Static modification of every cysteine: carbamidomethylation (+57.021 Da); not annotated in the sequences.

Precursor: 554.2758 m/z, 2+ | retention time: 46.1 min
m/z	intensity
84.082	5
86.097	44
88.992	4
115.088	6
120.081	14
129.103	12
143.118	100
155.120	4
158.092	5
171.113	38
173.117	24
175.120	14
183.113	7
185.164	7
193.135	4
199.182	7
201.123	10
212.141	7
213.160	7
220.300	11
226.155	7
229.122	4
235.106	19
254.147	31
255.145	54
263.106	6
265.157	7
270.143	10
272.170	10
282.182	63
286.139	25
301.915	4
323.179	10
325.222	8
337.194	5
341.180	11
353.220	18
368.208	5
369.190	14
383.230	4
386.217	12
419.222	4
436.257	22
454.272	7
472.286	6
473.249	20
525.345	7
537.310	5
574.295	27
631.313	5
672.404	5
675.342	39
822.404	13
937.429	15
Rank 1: GIDFTTSPNR
P(correct): 0.99
Close rivals: n/a
PTMs: none
Formula: C47H74N14O17
Theoretical neutral mass: 1106.5356 Da
Mass error: +1.3 ppm
Intensity explained: 45%
Bonds covered: 7 of 9
Protein's organism: Streptococcus pneumoniae
Precursor neutral mass: 1106.537 Da
What each peak is:
175.12: y1
386.22: y3
473.25: y4
574.30: y5
675.34: y6
822.40: y7
937.43: y8
171.11: b2
286.14: b3
158.09: y1-NH3
369.19: y3-NH3
143.12: a2
86.10: imm(L/I)
120.08: imm(F)

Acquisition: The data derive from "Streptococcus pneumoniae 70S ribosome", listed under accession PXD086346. Sample organism: Streptococcus pneumoniae TIGR4. Sample conditions: strain: TIGR4; material: purified 70S ribosome; extract: in-gel trypsin digest, three gel slices. Proteolysis: trypsin. The measurements were made on Q Exactive HF.